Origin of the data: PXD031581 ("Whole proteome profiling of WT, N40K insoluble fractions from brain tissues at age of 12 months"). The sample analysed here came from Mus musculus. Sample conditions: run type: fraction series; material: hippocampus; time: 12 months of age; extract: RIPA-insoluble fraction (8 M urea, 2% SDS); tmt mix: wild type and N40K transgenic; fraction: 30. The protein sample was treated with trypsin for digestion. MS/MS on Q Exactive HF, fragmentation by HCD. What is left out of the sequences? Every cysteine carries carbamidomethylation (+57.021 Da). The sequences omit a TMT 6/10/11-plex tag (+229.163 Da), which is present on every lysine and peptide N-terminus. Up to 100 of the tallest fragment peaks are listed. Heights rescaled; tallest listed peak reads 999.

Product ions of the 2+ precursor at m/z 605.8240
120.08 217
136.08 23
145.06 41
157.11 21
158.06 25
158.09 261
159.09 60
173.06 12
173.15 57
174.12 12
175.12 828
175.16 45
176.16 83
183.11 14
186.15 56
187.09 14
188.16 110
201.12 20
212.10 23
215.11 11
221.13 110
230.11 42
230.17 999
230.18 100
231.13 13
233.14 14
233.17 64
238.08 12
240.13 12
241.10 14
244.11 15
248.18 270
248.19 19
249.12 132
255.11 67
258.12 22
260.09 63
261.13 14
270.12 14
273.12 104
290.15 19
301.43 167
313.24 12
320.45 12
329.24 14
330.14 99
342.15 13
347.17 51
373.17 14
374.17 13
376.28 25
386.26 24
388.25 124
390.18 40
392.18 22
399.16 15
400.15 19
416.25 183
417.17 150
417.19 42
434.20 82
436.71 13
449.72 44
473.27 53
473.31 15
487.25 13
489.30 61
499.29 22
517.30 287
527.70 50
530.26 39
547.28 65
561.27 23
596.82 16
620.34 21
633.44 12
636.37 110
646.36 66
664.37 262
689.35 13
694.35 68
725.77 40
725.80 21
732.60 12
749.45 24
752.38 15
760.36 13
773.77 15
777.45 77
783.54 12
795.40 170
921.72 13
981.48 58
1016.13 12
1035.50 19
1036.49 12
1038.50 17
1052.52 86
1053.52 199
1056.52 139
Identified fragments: y1 +R at 175.12, y2 +D at 290.15, y3 +G at 347.17, y4 +S at 434.20, y5 +L at 547.28, y6 +F at 694.35, y7 +T at 795.40, b1 +W at 416.25, b2 +T at 517.30, b3 +F at 664.37, b4 +L at 777.45, y1-H2O at 157.11, y1-NH3 at 158.09, y2-NH3 at 273.12, y3-NH3 at 330.14, y4-NH3 at 417.17, y5-NH3 at 530.26, b2-H2O at 499.29, b3-H2O at 646.36, a1 at 388.25, a2 at 489.30, a3 at 636.37, a4 at 749.45, precursor-H2O^2 at 596.82, int. SG at 145.06, int. GD at 173.06, int. LS-H2O at 183.11, int. LS at 201.12, int. TF-CO at 221.13, int. TF at 249.12, int. SGD at 260.09, int. LSGD at 373.17, immonium F at 120.08, immonium W at 159.09, whole tag at 230.17
Top hit: WTFLSGDR [almost certain]
Mods: only the fixed ones | Molecular formula: C53[13C]4H84N13[15N]O15 | Monoisotopic mass: 1209.6345 Da | Matched intensity: 66% | Protein: Brevican core protein (Bcan, Q61361) | Location: 78-85 | Taxon: Mus musculus | Observed mass: 1209.633 Da | Residues the ladder does not order: none